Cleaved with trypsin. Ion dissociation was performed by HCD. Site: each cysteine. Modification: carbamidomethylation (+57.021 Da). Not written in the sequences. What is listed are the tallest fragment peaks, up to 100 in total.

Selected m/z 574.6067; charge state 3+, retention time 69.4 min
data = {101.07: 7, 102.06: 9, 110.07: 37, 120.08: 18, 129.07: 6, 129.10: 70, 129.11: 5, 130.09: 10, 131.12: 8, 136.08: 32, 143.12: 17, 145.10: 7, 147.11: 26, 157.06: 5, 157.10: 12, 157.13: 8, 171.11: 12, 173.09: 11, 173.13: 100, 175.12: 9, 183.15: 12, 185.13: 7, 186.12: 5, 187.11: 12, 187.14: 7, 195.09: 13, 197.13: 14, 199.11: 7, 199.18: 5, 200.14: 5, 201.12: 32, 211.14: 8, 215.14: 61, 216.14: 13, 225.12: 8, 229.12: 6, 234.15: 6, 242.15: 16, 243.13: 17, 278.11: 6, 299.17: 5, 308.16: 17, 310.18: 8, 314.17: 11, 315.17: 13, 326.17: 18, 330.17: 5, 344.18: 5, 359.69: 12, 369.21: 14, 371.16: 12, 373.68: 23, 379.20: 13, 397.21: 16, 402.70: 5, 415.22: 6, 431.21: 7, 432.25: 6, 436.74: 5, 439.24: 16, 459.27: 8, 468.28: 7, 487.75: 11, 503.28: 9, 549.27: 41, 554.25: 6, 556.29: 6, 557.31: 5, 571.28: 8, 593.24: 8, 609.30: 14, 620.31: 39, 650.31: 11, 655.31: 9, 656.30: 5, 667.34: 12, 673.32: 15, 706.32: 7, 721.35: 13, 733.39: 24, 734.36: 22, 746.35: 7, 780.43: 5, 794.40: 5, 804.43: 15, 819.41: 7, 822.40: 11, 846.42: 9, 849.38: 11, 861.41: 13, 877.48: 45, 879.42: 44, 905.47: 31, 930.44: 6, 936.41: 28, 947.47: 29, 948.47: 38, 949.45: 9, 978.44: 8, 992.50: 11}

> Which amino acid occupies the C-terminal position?
The residue is lysine (K).

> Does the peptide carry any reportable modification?
The answer is no.

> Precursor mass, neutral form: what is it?
Multiplying (m/z − 1.00728) by 3 gives a neutral mass of 1720.798 Da.

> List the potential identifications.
{"SKPTGDSLSDYNFYK": "99%"}

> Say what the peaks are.
y1	147.11
y2	310.18
y4	571.28
y5	734.36
y6	849.38
y7	936.41
b2	216.14
b3²⁺	157.10
b7	673.32
y1-H2O	129.10
y1-NH3	130.09
y4-NH3	554.25
b2-NH3	199.11
b4-NH3	397.21
b7-H2O	655.31
immonium F	120.08
immonium Y	136.08